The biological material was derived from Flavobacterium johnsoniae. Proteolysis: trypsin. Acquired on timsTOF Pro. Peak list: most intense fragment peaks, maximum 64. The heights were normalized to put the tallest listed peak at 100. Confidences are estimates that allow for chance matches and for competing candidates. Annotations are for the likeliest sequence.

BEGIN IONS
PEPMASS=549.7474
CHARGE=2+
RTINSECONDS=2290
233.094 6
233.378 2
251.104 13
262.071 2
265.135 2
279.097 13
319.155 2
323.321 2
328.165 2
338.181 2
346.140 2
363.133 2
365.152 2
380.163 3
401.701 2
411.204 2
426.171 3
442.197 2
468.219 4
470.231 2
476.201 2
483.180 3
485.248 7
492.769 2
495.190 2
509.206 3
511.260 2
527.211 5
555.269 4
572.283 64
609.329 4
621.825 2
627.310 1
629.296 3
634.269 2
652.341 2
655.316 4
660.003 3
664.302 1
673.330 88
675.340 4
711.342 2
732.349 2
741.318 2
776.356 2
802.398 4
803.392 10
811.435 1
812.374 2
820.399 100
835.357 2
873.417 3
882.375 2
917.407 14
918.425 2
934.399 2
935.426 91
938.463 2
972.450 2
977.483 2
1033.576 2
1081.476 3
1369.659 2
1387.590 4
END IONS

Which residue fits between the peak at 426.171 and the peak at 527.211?
The spacing of 101.040 matches threonine (T), whose residue mass is 101.048.

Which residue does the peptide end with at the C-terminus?
Arginine (R).

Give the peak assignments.
y2 +YR = 338.181 | y3 +F = 485.248 | y4 +S = 572.283 | y5 +T = 673.330 | y6 +F = 820.399 | y7 +D = 935.426 | y7^2+ = 468.219 | b2 +YD = 279.097 | b3 +F = 426.171 | b4 +T = 527.211 | y5-H2O = 655.316 | y5-H2O^2+ = 328.165 | y6-H2O = 802.398 | y6-H2O^2+ = 401.701 | y7-H2O = 917.407 | b4-H2O = 509.206 | a2 = 251.104

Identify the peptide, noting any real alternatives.
YDFTSFYR [very high]

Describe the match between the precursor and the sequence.
The error is -1.4 ppm, given a calculated m/z of 549.7482.